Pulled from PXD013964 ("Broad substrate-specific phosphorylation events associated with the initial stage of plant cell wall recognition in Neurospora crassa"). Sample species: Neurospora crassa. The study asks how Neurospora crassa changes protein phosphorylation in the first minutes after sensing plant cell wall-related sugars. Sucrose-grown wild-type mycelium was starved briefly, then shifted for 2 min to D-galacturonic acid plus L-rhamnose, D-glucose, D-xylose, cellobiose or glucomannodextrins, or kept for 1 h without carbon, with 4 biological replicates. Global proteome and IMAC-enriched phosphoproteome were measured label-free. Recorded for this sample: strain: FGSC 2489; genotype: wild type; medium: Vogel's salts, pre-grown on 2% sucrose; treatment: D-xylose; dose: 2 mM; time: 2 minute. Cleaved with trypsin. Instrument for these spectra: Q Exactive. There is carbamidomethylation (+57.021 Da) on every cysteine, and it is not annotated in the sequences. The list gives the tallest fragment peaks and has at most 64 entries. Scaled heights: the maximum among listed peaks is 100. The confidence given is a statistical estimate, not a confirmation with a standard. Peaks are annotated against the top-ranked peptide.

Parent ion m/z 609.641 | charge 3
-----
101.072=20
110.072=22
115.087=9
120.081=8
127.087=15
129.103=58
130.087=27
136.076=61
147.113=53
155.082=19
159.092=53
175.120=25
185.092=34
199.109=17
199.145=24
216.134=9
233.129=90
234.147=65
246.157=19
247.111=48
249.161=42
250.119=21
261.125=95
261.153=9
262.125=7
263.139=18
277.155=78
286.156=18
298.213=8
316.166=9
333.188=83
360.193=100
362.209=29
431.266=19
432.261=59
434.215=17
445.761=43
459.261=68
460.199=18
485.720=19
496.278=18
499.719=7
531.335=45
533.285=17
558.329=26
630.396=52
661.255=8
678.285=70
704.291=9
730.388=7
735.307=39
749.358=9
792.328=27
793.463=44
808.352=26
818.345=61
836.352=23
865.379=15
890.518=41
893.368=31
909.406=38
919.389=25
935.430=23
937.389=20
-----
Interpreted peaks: [(147.11, "y(1)"), (333.19, "y(2)"), (432.26, "y(3)"), (531.34, "y(4)"), (630.40, "y(5)"), (793.46, "y(6)"), (890.52, "y(7)"), (445.76, "y(7)(2+)"), (496.28, "y(8)(2+)"), (434.22, "b(3)"), (678.29, "b(5)"), (735.31, "b(6)"), (836.35, "b(7)"), (937.39, "b(8)"), (129.10, "y(1)-H2O"), (130.09, "y(1)-NH3"), (316.17, "y(2)-NH3"), (661.26, "b(5)-NH3"), (818.35, "b(7)-H2O"), (919.39, "b(8)-H2O"), (460.20, "b(8)-H2O(2+)"), (250.12, "a(2)"), (909.41, "a(8)"), (199.11, "int. TP"), (199.15, "int. VV"), (233.13, "int. PY-CO"), (261.13, "int. PY"), (263.14, "int. YV"), (286.16, "int. VW"), (298.21, "int. VVV"), (360.19, "int. PYV"), (362.21, "int. YVV"), (459.26, "int. PYVV"), (558.33, "int. PYVVV"), (136.08, "Imm-Y"), (159.09, "Imm-W")]
Ranking: {"NYREDGTTPYVVVWK": "near certain"}
Elemental formula: C84H123N21O25
Theoretical neutral mass: 1825.8999 Da
Explained intensity: 70%
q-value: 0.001
Protein's organism: Neurospora crassa
Measured neutral mass: 1825.901 Da
Specificity: one end was not made by the enzyme
Order taken from the database: N1-R3, E4-D5